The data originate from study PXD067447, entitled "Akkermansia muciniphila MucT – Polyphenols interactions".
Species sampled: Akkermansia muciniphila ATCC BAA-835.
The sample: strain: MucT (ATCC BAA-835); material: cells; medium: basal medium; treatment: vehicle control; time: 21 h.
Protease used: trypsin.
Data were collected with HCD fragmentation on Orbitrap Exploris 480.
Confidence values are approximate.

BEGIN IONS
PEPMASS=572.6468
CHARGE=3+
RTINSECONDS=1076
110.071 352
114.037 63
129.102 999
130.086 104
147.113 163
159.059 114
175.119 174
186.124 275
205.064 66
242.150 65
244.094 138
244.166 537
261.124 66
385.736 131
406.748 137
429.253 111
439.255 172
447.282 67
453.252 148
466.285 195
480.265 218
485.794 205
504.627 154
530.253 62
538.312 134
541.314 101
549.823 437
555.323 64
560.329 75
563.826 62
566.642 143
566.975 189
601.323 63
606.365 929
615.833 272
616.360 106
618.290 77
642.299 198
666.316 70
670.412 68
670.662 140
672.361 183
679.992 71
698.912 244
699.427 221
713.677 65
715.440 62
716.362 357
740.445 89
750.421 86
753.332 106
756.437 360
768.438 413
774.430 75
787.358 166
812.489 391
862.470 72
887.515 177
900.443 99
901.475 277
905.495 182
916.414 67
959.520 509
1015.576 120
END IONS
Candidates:
1. CTDGKLQLSPIAGTRR [confident]
Molecular formula: C71H126N24O23S; Theoretical neutral mass: 1714.9148 Da; Intensity explained: 30%; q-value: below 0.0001; Order taken from the database: P10-I11, A12-R15
Labelled peaks: y1 at 175.12, b2 at 205.06, int. IAG at 242.15, y7^2 at 385.74, y8^2 at 429.25, y13^3 at 466.29, y9^2 at 485.79, y14^3 at 504.63, y15^3 at 538.31, y10-17^2 at 541.31, y10^2 at 549.82, y5 at 560.33, p-18^3 at 566.64, p-17^3 at 566.98, y11^2 at 606.37, b6 at 618.29, y12^2 at 670.41, y14^2 at 756.44